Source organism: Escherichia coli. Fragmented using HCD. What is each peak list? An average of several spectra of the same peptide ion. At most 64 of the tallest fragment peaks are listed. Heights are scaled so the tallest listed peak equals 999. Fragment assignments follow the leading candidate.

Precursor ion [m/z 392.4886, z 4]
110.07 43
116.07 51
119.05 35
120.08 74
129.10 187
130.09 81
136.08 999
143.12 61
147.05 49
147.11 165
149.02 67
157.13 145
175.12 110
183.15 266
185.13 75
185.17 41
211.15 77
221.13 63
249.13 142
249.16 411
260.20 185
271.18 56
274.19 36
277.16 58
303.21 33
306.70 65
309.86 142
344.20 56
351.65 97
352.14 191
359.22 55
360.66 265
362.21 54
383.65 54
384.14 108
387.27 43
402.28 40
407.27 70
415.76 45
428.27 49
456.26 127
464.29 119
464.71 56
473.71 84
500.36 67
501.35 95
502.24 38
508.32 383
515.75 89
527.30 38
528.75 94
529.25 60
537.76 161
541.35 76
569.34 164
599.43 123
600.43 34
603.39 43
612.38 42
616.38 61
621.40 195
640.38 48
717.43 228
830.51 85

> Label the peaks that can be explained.
ion	m/z
y_1	175.12
y_2	303.21
y_3	402.28
y_4	501.35
y_5	616.38
y_6	717.43
y_6++	359.22
y_7	830.51
y_7++	415.76
y_8++	464.29
y_8+++	309.86
b_4	456.26
b_5	569.34
b_6	640.38
a_4	428.27
a_5	541.35
a_6	612.38

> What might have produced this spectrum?
ERGLLAPITDVVKR (0.99)

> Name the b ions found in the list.
b4, b5 and b6.

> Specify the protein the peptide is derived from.
Peptidase E (pepE, P0A7C6), residues 99 to 112.

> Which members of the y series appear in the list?
y1, y2, y3, y4, y5, y6, y7 and y8.

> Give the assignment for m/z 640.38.
You are looking at b_6 at m/z 640.38, which corresponds to the first 6 residues (ERGLLA), charge 1+.